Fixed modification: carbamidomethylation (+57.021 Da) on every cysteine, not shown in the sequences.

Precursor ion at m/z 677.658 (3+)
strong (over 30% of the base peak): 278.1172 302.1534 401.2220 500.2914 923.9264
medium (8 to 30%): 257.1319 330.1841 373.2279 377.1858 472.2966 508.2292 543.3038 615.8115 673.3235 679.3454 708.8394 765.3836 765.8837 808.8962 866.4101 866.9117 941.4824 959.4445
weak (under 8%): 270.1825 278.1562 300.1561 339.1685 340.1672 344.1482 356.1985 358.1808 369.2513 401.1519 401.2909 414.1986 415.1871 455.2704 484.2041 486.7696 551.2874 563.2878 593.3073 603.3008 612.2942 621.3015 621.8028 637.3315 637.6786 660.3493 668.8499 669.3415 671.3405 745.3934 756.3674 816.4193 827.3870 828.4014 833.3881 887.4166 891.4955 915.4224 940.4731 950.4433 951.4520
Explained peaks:
mz,ion
300.1561,b3
415.1871,b4
484.2041,b5-H2O
486.7696,y8 2+
551.2874,y9 2+
615.8115,y10 2+
673.3235,y11 2+
708.8394,y12 2+
745.3934,y6
756.3674,y13-H2O 2+
765.3836,y13 2+
765.8837,y13 2+ iso1
808.8962,y14 2+
816.4193,y7
866.4101,y15 2+
866.9117,y15 2+ iso1
915.4224,y16-NH3 2+
923.9264,y16 2+
950.4433,y17-H2O 2+
959.4445,y17 2+
Possible identities:
- LADDSLADEERAQLEEAR | confident, 99%
Intensity explained: 34% | Backbone bonds with an ion: 12 of 17 | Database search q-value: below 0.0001 | From protein: Uncharacterized protein (MXAN_0572, Q1DET2) | Protein's organism: Myxococcus xanthus

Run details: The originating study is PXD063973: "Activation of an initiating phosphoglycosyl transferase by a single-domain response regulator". Taxonomy: Myxococcus xanthus DK 1622. Sample conditions: strain: DK1622 background; material: cells. Peptides were produced with trypsin as the protease. MS/MS on Orbitrap Exploris 480, fragmentation by HCD.